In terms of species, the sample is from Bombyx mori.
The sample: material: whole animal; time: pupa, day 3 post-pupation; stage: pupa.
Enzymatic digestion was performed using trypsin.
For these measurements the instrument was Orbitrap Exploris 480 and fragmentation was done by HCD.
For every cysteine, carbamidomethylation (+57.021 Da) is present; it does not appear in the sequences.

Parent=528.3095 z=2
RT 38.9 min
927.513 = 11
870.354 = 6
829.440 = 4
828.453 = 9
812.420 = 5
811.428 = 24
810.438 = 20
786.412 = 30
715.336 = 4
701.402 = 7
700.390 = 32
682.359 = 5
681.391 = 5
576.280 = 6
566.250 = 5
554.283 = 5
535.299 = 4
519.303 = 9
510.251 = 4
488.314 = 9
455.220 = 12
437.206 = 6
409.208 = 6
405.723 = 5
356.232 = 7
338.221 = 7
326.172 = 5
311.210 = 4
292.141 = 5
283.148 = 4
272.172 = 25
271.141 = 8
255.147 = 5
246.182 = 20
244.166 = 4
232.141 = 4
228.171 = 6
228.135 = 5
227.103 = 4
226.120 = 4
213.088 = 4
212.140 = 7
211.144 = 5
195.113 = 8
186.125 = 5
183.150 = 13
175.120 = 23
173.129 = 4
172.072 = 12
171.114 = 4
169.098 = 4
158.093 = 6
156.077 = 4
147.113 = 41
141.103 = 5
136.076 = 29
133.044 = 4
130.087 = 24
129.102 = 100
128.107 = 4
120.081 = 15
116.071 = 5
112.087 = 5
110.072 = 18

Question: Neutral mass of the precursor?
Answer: 1054.604 Da, the result of (m/z minus 1.00728) times 2.

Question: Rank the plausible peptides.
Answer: KVQPDLEVK (very high)

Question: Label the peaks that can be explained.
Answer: 129.102: y1-H2O, 130.087: y1-NH3, 147.113: y1, 211.144: b2-NH3, 228.171: b2, 246.182: y2, 326.172: int(PDL), 338.221: b3-H2O, 356.232: b3, 405.723: b7++, 488.314: y4, 519.303: p-H2O++, 554.283: int(PDLEV), 681.391: b6, 700.390: y6, 810.438: b7, 811.428: y7-NH3, 828.453: y7, 927.513: y8

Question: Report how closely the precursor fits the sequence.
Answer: The deviation from the calculated m/z of 528.3084 is +2.1 ppm.

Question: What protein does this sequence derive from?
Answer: DZF domain-containing protein (A0A8R2HN63), residues 465 to 473 (not unique: other genes encoding it, 2).